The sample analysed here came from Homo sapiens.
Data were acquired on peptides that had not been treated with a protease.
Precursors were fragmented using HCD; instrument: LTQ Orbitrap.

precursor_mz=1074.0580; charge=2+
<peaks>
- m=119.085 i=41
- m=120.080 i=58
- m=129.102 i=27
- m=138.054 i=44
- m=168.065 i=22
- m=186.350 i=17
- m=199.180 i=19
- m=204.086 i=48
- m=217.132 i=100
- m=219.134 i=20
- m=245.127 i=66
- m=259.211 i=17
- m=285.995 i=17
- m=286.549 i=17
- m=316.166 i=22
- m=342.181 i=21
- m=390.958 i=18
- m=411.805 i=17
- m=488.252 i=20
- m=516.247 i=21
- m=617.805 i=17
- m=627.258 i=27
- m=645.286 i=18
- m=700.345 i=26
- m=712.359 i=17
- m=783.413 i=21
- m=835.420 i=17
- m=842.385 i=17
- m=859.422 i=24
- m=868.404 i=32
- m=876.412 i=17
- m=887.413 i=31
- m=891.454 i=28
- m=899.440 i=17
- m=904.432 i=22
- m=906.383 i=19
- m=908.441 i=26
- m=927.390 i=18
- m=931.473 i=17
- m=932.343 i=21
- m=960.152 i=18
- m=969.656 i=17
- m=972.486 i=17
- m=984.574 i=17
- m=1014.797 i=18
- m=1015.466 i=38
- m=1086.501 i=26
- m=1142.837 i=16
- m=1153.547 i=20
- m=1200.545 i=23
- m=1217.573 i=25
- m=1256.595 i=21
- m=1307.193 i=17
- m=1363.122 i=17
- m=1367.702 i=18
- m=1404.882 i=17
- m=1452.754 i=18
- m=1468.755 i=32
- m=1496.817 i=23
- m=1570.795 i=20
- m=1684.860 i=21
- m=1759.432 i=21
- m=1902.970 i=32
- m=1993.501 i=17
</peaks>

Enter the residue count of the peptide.
The peptide is 20 residues long.

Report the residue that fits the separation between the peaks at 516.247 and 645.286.
With a residue mass of 129.043, glutamate (E) matches the gap of 129.039.

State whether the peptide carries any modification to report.
Modifications to report: none.

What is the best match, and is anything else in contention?
FPPSSEELQANKATLVCLIS
Probability correct: 95%

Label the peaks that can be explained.
imm(F): 120.080
a2: 217.132
y2: 219.134
b2: 245.127
internal LVC: 316.166
b3: 342.181
b5: 516.247
internal PPSSEE: 627.258
b6: 645.286
b13^2+: 700.345
b8: 887.413
b17-18^2+: 899.440
b17^2+: 908.441
b9: 1015.466
b10: 1086.501
b11: 1200.545
y18: 1902.970